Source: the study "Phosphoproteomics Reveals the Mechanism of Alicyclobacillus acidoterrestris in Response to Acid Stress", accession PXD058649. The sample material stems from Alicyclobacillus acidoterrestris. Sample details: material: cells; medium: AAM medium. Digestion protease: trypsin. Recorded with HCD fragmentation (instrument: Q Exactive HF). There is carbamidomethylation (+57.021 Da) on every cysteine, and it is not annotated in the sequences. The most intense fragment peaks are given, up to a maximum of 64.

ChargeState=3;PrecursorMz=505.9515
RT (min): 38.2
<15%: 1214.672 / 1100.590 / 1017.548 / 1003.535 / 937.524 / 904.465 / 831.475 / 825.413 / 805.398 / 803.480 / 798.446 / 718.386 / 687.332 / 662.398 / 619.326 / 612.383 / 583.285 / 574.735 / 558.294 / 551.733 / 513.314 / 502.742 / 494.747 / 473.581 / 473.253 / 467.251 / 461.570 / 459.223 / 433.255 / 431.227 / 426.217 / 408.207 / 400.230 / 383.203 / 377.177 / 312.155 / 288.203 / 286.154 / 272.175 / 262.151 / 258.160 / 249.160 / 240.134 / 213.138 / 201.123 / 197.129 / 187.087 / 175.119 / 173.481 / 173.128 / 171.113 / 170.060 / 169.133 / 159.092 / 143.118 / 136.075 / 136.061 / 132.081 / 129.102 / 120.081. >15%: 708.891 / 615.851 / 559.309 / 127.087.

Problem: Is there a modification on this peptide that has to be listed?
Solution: No, none to report.

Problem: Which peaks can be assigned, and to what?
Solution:
mz,ion
136.075,Y immonium
159.092,W immonium
175.119,y1
258.160,a2
286.154,b2
383.203,y3-17
400.230,y3
433.255,internal IYR
513.314,y4
559.309,y9^2
612.383,y5
615.851,y10^2
708.891,y11^2
798.446,y7
904.465,b7
937.524,y8-17
1003.535,b8
1100.590,y9-17

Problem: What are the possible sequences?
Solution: VWIYRGEVLPQR
Confidence in the match: 99%